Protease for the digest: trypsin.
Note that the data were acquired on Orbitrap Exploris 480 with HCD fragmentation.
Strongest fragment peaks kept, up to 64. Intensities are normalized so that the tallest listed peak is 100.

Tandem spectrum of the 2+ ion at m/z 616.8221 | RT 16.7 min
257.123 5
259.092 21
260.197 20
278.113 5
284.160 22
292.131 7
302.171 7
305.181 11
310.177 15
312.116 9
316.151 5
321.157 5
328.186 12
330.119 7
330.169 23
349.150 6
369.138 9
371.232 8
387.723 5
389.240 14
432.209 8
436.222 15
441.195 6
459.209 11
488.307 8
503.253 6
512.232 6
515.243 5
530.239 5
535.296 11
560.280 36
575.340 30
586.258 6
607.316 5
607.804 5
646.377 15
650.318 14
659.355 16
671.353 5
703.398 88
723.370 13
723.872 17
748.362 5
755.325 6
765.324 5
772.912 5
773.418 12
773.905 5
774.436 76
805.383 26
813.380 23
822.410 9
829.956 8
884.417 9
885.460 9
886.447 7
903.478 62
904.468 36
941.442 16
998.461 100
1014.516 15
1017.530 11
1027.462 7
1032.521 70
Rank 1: SLEEAGASVEIK
Confidence in the match: confident
Elemental formula: C52H89N13O21; Matched intensity: 47%; Bonds covered: 9 of 11; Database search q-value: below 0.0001; Observed mass: 1231.630 Da
Ion assignments:
259.092,internal EE
260.197,y2
302.171,a3
316.151,internal SVE
330.169,b3
371.232,y3-H2O
387.723,y8++
389.240,y3
441.195,b4-H2O
459.209,b4
488.307,y4
512.232,b5-H2O
575.340,y5
646.377,y6
703.398,y7
774.436,y8
885.460,y9-H2O
886.447,y9-NH3
903.478,y9
1014.516,y10-H2O
1032.521,y10
Probably co-isolated: AYGGAYDVMASK [z=2] - b3 292.131, y3 305.181, b4 349.150, y4 436.222, y6 650.318, y7 813.380, y8 884.417, y9 941.442, y10 998.461